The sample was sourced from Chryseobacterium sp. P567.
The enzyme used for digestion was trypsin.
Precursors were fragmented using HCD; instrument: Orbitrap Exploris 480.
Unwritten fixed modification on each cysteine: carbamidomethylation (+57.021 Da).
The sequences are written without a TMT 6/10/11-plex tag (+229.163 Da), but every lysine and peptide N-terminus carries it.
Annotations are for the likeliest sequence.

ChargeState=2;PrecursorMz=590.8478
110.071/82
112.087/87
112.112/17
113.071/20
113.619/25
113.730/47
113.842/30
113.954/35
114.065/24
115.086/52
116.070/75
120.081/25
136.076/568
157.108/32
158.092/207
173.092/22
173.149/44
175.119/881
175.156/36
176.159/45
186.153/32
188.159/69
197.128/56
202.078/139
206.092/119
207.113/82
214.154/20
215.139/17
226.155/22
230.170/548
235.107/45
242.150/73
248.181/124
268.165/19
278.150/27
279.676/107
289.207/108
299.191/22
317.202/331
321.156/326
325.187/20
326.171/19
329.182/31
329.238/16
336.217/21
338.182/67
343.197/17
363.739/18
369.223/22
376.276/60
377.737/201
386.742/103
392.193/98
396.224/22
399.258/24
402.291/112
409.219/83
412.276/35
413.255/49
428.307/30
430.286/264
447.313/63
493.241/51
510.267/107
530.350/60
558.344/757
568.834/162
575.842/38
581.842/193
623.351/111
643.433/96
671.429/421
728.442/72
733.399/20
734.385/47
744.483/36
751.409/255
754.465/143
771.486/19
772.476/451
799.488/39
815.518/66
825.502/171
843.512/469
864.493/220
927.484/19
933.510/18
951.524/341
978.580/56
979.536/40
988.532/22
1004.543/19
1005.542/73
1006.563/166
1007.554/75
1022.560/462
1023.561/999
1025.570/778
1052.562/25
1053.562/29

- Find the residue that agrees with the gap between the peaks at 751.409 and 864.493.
  Between the peaks lies a gap of 113.084, matching leucine or isoleucine (L/I), for which the residue mass is 113.084.

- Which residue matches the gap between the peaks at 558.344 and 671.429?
  The gap is 113.085, which matches leucine or isoleucine (L/I), residue mass 113.084.

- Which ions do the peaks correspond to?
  {"175.119": "y(1) +R", "338.182": "y(2) +Y", "409.219": "y(3) +A", "510.267": "y(4) +T", "623.351": "y(5) +I", "751.409": "y(6) +Q", "864.493": "y(7) +I", "317.202": "b(1) +S", "430.286": "b(2) +I", "558.344": "b(3) +Q", "671.429": "b(4) +I", "772.476": "b(5) +T", "843.512": "b(6) +A", "157.108": "y(1)-H2O", "158.092": "y(1)-NH3", "321.156": "y(2)-NH3", "392.193": "y(3)-NH3", "493.241": "y(4)-NH3", "733.399": "y(6)-H2O", "734.385": "y(6)-NH3", "412.276": "b(2)-H2O", "754.465": "b(5)-H2O", "825.502": "b(6)-H2O", "289.207": "a(1)", "402.291": "a(2)", "530.350": "a(3)", "643.433": "a(4)", "744.483": "a(5)", "815.518": "a(6)", "581.842": "precursor-H2O 2+", "173.092": "int TA", "197.128": "int IT-H2O", "207.113": "int AY-CO", "214.154": "int IQ-CO", "215.139": "int IT", "235.107": "int AY", "242.150": "int IQ", "325.187": "int QIT-H2O", "343.197": "int QIT", "112.087": "imm. R-NH3", "136.076": "imm. Y", "230.170": "intact tag"}

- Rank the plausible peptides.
  SIQITAYR
Confidence in the match: 99%

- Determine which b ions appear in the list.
  b1, b2, b3, b4, b5 and b6.

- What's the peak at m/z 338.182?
  The peak at m/z 338.182 comes from y(2), that is, the last 2 residues (YR), charge 1+.

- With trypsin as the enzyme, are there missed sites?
  The peptide contains none.

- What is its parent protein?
  Polyphosphate kinase (ppk1, A0AAD1DWA5, Chryseobacterium indologenes), residues 367 to 374; number of other genes with the same peptide: 3.